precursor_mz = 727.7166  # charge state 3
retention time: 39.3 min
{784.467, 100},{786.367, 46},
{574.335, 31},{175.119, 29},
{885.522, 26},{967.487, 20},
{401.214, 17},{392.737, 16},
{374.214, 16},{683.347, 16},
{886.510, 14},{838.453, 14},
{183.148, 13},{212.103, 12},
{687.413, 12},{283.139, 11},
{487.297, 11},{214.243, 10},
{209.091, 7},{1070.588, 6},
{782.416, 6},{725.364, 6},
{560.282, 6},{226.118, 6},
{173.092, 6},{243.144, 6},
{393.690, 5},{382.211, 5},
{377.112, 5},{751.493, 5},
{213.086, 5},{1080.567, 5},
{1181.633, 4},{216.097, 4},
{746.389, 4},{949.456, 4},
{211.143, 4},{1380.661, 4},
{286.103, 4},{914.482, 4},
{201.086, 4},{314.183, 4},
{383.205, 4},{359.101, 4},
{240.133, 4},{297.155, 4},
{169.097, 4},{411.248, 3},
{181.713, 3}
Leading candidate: NKASPNAVTNNGQTPLSIAQR
Match confidence: 0.99
PTMs: none; Precursor error: -0.8 ppm; Bond coverage: 13 of 20; Protein's organism: Dreissena polymorpha
Fragment assignments:
175.119,y1
183.148,internal-PL-CO
211.143,internal-PL
212.103,internal-PN
216.097,internal-TN
226.118,b2-NH3
243.144,b2
283.139,internal-PNA
297.155,b3-NH3
314.183,b3
374.214,y3
382.211,internal-PNAV
383.205,b4-H2O
392.737,y7^2+
401.214,b4
487.297,y4
574.335,y5
683.347,b7
687.413,y6
782.416,b8
784.467,y7
885.522,y8
1070.588,y10
1380.661,b14-NH3

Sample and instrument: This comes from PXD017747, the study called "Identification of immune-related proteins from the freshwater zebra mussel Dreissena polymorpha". Species of origin: Dreissena polymorpha. Protease: trypsin. Acquired on Q Exactive HF.